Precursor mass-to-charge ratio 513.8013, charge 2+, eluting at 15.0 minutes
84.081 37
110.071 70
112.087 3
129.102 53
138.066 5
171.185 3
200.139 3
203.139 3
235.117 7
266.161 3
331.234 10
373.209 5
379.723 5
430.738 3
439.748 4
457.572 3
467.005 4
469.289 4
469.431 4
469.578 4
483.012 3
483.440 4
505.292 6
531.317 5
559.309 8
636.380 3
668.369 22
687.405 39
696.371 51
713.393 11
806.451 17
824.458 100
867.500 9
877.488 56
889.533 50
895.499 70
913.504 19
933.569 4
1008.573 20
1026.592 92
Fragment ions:
203.139 y(2) +AI
331.234 y(3) +K
636.380 y(6) +PAH
889.533 y(8) +PR
235.117 b(2) +HP
559.309 b(5) +RPA
696.371 b(6) +H
824.458 b(7) +K
895.499 b(8) +A
373.209 b(3)-H2O
806.451 b(7)-H2O
877.488 b(8)-H2O
531.317 a(5)
668.369 a(6)
867.500 a(8)
505.292 precursor-NH3++
1026.592 precursor
200.139 int(KA)
266.161 int(HK)
687.405 int(PRPAHK)
84.081 K-NH3 immonium
110.071 H immonium
112.087 R-NH3 immonium
Matches:
* HPRPAHKAI: 99%
Mods: none | Formula: C46H75N17O10 | Theoretical neutral mass: 1025.5883 Da | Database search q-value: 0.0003 | From protein: Leucine-zipper-like transcriptional regulator 1 (LZTR1, Q8N653) | Protein positions: 676-684 | Order not fixed by the main ion series: P4-A5

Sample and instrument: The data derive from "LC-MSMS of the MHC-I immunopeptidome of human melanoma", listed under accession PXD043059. Sampled organism(s): Homo sapiens. Sample details: extract: MHC class I immunoprecipitated peptides. The workflow contained no protease digestion step. These spectra were measured on orbitrap.